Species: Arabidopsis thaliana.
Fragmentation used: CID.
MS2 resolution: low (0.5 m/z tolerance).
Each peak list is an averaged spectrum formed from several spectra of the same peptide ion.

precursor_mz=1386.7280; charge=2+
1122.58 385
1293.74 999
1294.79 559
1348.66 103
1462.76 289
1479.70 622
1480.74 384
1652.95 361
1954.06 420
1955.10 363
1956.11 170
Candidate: [+304.2054]-C[+57.0215]IWGQGDGSTIPVYDTPIGK[+304.2054]
Confidence: 60%
Interpreted peaks: y_9 (1293.74); b_11 (1479.70); b_15 (1954.06); b_10-H2O (1348.66); b_11-NH3 (1462.76); y_9 isotope (1294.79); b_11 isotope (1480.74); b_15 isotope (1955.10)